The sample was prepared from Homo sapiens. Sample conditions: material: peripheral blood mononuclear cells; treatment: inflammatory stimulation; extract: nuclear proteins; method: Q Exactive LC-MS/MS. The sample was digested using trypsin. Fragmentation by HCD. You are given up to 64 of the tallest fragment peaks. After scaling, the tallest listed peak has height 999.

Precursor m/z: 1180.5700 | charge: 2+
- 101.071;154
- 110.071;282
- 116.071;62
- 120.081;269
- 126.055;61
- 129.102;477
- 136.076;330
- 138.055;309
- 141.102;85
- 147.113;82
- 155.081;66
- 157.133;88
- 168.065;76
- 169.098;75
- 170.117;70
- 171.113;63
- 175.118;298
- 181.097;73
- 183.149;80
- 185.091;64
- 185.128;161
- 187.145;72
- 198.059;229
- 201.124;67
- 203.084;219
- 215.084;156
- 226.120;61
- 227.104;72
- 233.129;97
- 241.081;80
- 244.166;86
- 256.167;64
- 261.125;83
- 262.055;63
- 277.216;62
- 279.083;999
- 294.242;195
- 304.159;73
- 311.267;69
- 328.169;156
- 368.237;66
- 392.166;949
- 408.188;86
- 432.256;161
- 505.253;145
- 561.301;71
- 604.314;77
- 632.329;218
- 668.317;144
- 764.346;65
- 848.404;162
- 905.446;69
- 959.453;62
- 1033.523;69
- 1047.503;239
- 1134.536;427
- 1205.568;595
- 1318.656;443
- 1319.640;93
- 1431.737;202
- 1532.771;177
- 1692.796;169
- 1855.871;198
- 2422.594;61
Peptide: MM(+15.99)ILYC(+57.02)TLLASAQSEAEKER (0.60) / M(+15.99)MILYC(+57.02)TLLASAQSEAEKER (0.40)
Localization is not certain.
Species: Homo sapiens
What each peak is (top candidate):
101.071,Imm-Q
136.076,Imm-Y
157.133,internal LA-CO
175.118,y1
185.128,internal LA
215.084,b2-CH4SO
261.125,internal M(+15.99)I
279.083,b2
304.159,y2
328.169,b3-CH4SO
392.166,b3
432.256,y3
505.253,b4
561.301,y4
604.314,b5-CH4SO
632.329,y5
668.317,b5
764.346,b6-CH4SO
848.404,y7
959.453,y8-NH3
1047.503,y9
1134.536,y10
1205.568,y11
1318.656,y12
1431.737,y13
1532.771,y14
1692.796,y15
1855.871,y16